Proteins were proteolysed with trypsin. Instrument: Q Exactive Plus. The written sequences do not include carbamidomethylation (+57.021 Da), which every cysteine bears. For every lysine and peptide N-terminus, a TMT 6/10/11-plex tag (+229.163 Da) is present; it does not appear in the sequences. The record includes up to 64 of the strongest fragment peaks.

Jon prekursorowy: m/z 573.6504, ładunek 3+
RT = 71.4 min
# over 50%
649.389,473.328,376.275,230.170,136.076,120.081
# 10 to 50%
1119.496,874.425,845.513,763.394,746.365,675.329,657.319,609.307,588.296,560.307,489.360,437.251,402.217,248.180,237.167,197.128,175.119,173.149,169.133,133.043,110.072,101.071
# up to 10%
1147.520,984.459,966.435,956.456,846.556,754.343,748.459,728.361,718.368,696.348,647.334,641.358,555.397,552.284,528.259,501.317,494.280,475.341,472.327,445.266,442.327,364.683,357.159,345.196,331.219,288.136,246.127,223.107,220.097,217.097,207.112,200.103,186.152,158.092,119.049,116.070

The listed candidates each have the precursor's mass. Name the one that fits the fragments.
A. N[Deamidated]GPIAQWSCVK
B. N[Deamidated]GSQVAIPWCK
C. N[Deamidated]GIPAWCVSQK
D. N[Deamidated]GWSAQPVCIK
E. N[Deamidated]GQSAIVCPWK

Pick D, N[Deamidated]GWSAQPVCIK. Matching the b and y ions to the spectrum gives 4 for A, 3 for B, 3 for C, 11 for D and 3 for E.

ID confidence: firm
Ion assignments: 376.275 -> y1, 489.360 -> y2, 649.389 -> y3, 748.459 -> y4, 845.513 -> y5, 345.196 -> b1, 402.217 -> b2, 588.296 -> b3, 675.329 -> b4, 746.365 -> b5, 874.425 -> b6, 657.319 -> b4-H2O, 728.361 -> b5-H2O, 560.307 -> a3, 647.334 -> a4, 718.368 -> a5, 357.159 -> internal-PVC, 101.071 -> imm(Q), 133.043 -> imm(C(cam)), 230.170 -> tag ion